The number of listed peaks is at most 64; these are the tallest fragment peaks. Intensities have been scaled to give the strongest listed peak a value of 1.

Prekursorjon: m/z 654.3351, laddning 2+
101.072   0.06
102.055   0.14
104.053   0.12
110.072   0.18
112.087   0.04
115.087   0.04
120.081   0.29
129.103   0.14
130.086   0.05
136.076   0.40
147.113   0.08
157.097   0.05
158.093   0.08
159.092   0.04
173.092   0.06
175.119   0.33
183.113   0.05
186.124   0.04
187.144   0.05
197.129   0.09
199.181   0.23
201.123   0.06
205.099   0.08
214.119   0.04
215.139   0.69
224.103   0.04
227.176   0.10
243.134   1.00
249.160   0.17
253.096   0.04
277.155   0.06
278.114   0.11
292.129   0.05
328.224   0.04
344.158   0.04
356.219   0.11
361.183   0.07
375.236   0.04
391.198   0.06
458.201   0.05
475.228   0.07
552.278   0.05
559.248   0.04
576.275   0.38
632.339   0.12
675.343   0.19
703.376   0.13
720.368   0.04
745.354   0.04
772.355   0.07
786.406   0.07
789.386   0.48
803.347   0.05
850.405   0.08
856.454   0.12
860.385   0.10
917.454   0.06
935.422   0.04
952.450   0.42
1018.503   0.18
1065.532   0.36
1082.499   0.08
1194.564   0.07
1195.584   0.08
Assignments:
mz,ion
175.119,y1 +R
361.183,y3 +GE
475.228,y4 +N
576.275,y5 +T
675.343,y6 +V
789.386,y7 +N
952.450,y8 +Y
1065.532,y9 +L
243.134,b2 +IE
356.219,b3 +L
158.093,y1-NH3
344.158,y3-NH3
458.201,y4-NH3
559.248,y5-NH3
772.355,y7-NH3
935.422,y8-NH3
215.139,a2
328.224,a3
183.113,int VT-H2O
186.124,int NV-CO
201.123,int VT
214.119,int NV
249.160,int LY-CO
277.155,int LY
278.114,int YN
391.198,int LYN
102.055,imm. E
112.087,imm. R-NH3
136.076,imm. Y
Suggested sequence: IELYNVTNGER
Match confidence: 0.99
Other candidates: none
PTMs: none
Error: +3.0 ppm
Intensity explained: 65%
Source protein: Aspartate 1-decarboxylase (panD, Q7WHJ6)
Residues: 44-54
Taxon: Bordetella bronchiseptica
Residues the ladder does not order: I1-E2, G9-E10
Further peaks fit a co-eluting peptide: IITMM(ox)AGAESIR (2+), giving b2 227.176, y3 375.236, y6 632.339, y7 703.376, y8 850.405, y10 1082.499, y11 1195.584

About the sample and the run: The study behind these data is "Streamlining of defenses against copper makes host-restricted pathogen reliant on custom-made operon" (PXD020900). The material is from Bordetella bronchiseptica. Experimental condition: material: cells; medium: Stainer-Scholte medium. Enzyme: trypsin. Note that the instrument was Q Exactive.